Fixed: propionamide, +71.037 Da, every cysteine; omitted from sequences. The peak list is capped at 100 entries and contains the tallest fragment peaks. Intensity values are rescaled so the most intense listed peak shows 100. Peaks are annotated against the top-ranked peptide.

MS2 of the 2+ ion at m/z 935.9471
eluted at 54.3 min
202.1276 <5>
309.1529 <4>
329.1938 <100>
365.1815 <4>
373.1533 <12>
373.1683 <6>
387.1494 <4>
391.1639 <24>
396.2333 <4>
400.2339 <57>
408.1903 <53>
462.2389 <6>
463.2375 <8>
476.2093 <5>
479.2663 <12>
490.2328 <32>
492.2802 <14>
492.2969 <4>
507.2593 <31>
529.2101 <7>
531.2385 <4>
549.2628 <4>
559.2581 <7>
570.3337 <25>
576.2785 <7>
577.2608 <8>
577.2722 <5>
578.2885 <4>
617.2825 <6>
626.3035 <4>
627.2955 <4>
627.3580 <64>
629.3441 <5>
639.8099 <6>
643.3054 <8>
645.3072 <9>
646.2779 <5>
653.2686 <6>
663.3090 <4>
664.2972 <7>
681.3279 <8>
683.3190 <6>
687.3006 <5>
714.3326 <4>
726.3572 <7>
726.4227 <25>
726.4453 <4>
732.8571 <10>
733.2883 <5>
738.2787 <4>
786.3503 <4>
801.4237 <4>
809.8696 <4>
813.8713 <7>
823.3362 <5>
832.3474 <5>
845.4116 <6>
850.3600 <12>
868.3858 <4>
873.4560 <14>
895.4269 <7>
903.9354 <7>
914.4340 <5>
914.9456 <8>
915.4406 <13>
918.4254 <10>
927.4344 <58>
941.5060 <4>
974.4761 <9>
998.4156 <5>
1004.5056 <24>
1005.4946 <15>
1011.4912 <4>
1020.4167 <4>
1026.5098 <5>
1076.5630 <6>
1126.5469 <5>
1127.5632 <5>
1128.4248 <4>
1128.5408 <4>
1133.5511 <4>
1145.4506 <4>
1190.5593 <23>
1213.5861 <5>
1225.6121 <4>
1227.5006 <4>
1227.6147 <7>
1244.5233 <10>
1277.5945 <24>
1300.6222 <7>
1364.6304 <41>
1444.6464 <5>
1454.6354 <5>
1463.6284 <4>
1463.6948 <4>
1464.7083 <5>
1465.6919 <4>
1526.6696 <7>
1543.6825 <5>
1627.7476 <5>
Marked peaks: 329.1938 y3 | 400.2339 y4 | 570.3337 y6 | 627.3580 y7 | 726.4227 y8 | 873.4560 y9 | 1004.5056 y10 | 1133.5511 y11 | 1190.5593 y12 | 1277.5945 y13 | 1364.6304 y14 | 1463.6948 y15 | 813.8713 y16^2 | 408.1903 b3 | 507.2593 b4 | 681.3279 b6 | 998.4156 b9 | 1145.4506 b10 | 1244.5233 b11 | 1300.6222 y14-64 | 391.1639 b3-17 | 490.2328 b4-17 | 576.2785 b5-18 | 577.2608 b5-17 | 663.3090 b6-18 | 664.2972 b6-17 | 850.3600 b8-17 | 1128.4248 b10-17 | 1227.5006 b11-17 | 1454.6354 b14-17 | 903.9354 p-64^2 | 927.4344 p-17^2 | 1464.7083 y15 M+1
Candidates, best first:
  R[Deamidated]SYVSSGEMM[Oxidation]VGGLAPGR, probability 90%
Modifications: citrullination on R1 and oxidation on M10
Molecular formula: C77H127N23O27S2
Precursor error: +4.4 ppm
Matched intensity: 64%
Backbone bonds with an ion: 13 of 17
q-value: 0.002
Source protein: Glial fibrillary acidic protein (GFAP, P14136)
Organism: Homo sapiens
Observed mass: 1869.880 Da
Order not fixed by the main ion series: R1-S2, G13-L14, P16-R18

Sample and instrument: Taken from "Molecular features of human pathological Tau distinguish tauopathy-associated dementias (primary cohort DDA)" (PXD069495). Source organism: Homo sapiens. Recorded for this sample: material: cerebral cortex; clinical group: Alzheimer disease; extract: sarkosyl-insoluble fraction. Protease used: trypsin. The experiment used timsTOF Pro as its mass spectrometer.